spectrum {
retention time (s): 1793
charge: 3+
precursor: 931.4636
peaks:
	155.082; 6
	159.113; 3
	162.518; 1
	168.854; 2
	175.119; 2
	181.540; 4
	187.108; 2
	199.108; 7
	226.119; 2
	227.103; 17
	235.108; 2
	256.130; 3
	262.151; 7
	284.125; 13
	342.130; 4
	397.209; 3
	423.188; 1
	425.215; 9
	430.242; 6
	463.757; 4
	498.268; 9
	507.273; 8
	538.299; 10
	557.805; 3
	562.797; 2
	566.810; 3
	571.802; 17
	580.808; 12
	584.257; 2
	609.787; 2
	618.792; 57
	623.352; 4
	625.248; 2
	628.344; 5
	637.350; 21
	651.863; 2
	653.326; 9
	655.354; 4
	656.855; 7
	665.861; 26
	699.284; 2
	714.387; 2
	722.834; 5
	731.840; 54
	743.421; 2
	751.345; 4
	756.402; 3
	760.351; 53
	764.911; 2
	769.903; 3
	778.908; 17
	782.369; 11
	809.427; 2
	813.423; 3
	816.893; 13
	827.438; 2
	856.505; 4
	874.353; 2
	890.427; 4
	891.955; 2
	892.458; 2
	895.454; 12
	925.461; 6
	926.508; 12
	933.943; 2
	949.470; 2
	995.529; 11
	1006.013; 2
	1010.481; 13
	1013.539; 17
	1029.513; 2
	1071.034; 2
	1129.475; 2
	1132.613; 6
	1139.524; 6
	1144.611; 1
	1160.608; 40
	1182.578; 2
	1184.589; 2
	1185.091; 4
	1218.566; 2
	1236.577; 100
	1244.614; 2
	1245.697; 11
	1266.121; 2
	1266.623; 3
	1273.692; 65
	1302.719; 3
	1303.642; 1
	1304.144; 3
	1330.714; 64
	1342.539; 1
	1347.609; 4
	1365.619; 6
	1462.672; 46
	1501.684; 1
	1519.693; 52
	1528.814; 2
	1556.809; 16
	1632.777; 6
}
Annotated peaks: 155.082 internal GP, 159.113 a2, 175.119 y1, 187.108 b2, 199.108 internal PE-CO, 226.119 internal PQ, 227.103 internal PE, 235.108 internal SF, 256.130 b3-H2O, 262.151 y2, 284.125 internal GPE, 342.130 internal PED, 397.209 internal LGPE, 425.215 y3, 430.242 b4, 463.757 b9(2+), 498.268 b10-H2O(2+), 507.273 b10(2+), 538.299 y4, 571.802 b11-H2O(2+), 580.808 b11(2+), 584.257 internal PEDLE, 609.787 y10-H2O(2+), 618.792 y10(2+), 628.344 b12-H2O(2+), 637.350 b12(2+), 653.326 y5, 655.354 b6, 656.855 b13-H2O(2+), 665.861 b13(2+), 699.284 internal PEDLED, 714.387 b14(2+), 722.834 y12-H2O(2+), 731.840 y12(2+), 751.345 y13-H2O(2+), 756.402 b7, 760.351 y13(2+), 769.903 b15-H2O(2+), 778.908 b15(2+), 782.369 y6, 813.423 b8, 816.893 y14(2+), 827.438 b16(2+), 890.427 y15(2+), 891.955 b17(2+), 892.458 b17(2+)+i, 895.454 y7, 925.461 p-H2O(3+), 926.508 b9, 933.943 y16(2+), 949.470 b18(2+), 995.529 b10-H2O, 1006.013 b19(2+), 1010.481 y8, 1013.539 b10, 1132.613 a11, 1139.524 y9, 1160.608 b11, 1184.589 b22(2+), 1185.091 b22(2+)+i, 1218.566 y10-H2O, 1236.577 y10, 1245.697 a12, 1266.121 b23(2+), 1266.623 b23(2+)+i, 1273.692 b12, 1302.719 a13, 1303.642 y23(2+), 1304.144 y23(2+)+i, 1330.714 b13, 1347.609 y11-H2O, 1365.619 y11, 1462.672 y12, 1501.684 y13-H2O, 1519.693 y13, 1528.814 a15, 1556.809 b15, 1632.777 y14
Top hit: SVSRPQTGLSFLGPEPEDLEDLYSR
Reliability: very strong, 99%
Competing matches: n/a
PTMs: none | Chemical formula: C122H190N32O43 | Monoisotopic mass: 2791.3665 Da | Precursor error: +0.9 ppm | Share of listed intensity explained: 95% | Bond coverage: 21 of 24 | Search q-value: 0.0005 | Order not shown by the fragments: S1-V2, S3-R4, P5-Q6

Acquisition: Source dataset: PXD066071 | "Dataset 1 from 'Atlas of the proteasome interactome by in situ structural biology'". The sample under study is from Homo sapiens. Conditions of this sample: treatment: in situ SDA crosslinking with UV; fraction: SEC fraction 5. Proteolysis was carried out with trypsin. Analysis was carried out on Orbitrap Eclipse.